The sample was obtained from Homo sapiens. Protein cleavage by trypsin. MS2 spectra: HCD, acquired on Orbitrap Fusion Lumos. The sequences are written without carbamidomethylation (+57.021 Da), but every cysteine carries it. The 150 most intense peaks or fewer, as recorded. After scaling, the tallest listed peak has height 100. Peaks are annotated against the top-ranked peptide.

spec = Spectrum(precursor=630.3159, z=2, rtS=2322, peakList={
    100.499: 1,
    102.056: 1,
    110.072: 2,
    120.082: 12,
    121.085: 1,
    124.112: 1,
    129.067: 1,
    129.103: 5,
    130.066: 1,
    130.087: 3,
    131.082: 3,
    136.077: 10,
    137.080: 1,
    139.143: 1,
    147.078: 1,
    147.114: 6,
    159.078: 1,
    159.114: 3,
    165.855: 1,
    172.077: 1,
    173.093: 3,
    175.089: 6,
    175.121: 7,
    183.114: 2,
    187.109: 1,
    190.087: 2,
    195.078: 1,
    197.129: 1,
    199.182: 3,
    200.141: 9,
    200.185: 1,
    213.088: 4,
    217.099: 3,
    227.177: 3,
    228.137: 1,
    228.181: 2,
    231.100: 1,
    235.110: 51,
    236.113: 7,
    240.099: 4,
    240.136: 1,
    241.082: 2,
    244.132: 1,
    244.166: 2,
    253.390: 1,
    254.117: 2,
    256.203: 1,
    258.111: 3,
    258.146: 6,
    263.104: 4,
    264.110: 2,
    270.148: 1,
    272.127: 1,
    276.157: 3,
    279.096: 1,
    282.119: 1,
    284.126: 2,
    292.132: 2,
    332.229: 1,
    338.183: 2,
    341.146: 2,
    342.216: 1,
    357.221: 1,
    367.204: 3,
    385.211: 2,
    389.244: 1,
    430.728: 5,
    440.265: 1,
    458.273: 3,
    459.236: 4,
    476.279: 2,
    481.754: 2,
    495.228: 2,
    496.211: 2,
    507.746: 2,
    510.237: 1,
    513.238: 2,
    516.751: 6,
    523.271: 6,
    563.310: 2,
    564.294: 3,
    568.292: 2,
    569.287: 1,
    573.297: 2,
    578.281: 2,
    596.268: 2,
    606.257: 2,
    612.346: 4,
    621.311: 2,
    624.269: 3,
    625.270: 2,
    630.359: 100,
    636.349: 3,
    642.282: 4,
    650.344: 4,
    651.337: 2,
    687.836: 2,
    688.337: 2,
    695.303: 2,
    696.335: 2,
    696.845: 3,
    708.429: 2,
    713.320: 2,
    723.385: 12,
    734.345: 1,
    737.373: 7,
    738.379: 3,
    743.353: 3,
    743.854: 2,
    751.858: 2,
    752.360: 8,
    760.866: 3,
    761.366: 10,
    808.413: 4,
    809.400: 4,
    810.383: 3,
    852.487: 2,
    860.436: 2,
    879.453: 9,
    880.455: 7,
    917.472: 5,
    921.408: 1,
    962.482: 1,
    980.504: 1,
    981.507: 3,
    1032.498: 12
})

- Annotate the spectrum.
  y1 175.12; y2 338.18; y4 523.27; y5 636.35; y6 723.39; y7 860.44; y7(2+) 430.73; y8 917.47; y8(2+) 459.24; y9 1032.50; y9(2+) 516.75; y10(2+) 573.30; b2 228.14; b6 624.27; b7 737.37; y9-18(2+) 507.75; y10-18(2+) 564.29; b6-18 606.26; a2 200.14; precursor-18(2+) 621.31; int SIG-18 240.14; int SIG 258.15; immonium H 110.07; immonium Y 136.08; immonium Y iso1 137.08; b6 iso1 625.27; b7 iso1 738.38

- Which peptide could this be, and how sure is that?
  NLN[+0.9840]GHSIGQYR
Certainty: 99%

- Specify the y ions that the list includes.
  y1, y2, y4, y5, y6, y7, y8, y9 and y10.

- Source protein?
  Methionine aminopeptidase 2 (METAP2, P50579), residues 327 to 337.

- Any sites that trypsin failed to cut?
  None present.

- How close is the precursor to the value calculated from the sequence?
  Theory gives m/z 630.3100; the error is then +9.4 ppm.